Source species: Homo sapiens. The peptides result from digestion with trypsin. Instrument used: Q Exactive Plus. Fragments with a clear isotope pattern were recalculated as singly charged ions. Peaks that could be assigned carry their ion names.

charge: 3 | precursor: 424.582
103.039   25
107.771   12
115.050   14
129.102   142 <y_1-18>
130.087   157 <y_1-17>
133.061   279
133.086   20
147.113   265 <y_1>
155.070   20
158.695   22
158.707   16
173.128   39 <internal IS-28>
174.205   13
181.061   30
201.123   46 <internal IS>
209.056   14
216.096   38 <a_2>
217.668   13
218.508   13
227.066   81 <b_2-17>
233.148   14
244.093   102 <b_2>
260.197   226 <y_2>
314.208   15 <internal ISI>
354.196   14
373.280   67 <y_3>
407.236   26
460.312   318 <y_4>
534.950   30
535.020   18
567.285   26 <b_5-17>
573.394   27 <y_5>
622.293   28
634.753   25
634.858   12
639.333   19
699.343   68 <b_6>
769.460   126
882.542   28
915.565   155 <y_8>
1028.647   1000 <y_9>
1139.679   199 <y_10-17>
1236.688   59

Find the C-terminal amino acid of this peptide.
Lysine [K].

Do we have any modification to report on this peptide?
None.

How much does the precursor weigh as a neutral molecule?
Taking the proton mass 1.00728 off the m/z and then multiplying by 3 gives 1270.724 Da.

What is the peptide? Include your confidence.
1. DQLRADISIIK: near certain, 99%

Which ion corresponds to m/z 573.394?
The peak at m/z 573.394 is y_5: the last 5 residues (ISIIK), charge 1+.